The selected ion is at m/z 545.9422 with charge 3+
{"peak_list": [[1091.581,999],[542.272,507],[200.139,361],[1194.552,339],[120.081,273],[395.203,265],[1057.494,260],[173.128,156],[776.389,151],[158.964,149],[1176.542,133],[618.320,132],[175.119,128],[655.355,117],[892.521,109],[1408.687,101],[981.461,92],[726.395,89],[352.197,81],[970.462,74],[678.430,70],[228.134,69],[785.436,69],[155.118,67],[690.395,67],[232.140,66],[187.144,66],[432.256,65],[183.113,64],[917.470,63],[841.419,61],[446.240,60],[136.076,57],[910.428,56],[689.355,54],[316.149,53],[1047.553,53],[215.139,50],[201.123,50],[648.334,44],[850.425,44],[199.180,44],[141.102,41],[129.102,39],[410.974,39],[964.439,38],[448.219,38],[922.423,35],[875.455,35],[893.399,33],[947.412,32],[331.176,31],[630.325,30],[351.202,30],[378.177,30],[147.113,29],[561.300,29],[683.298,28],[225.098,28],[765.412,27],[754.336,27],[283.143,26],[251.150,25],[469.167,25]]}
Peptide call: NITLHSEDALFYGR
Certainty: near certain
Next best: none close
Molecular formula: C73H110N20O23; Mass error: -0.3 ppm; Explained intensity: 53%; Backbone bonds with an ion: 11 of 13; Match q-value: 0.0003; Source protein: Putative radical SAM domain protein (NCAV_1276, A0A2K5AS20); Protein's organism: Candidatus Nitrosocaldus; Residues the ladder does not order: N1-I2, T3-L4
Explained peaks:
y1 175.119
y2 232.140
y3 395.203
y4 542.272
y5 655.355
y6 726.395
y7 841.419
y8 970.462
y9 1057.494
y10 1194.552
y12 1408.687
b2 228.134
b8 910.428
b9 981.461
y3-NH3 378.177
y10-H2O 1176.542
b8-NH3 893.399
b9-NH3 964.439
a2 200.139
internal-IT-CO 187.144
internal-IT 215.139
internal-HS 225.098
internal-LH 251.150
internal-TLH 352.197
internal-HSED 469.167
immonium F 120.081
immonium Y 136.076

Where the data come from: The material is from Candidatus Nitrosocaldus cavascurensis. Sample conditions: material: cell membrane fraction; medium: freshwater medium with 1 mM ammonium chloride and 1 mM pyruvate; setting: bioreactor batch culture at 68 °C, pH 7.0; extract: n-dodecyl-beta-D-maltoside solubilized membrane proteins, blue-native PAGE gel bands. Enzyme used for proteolysis: trypsin. The mass spectrometer was Q Exactive HF. Fragment peaks have been charge-reduced to 1+ wherever their charge could be determined.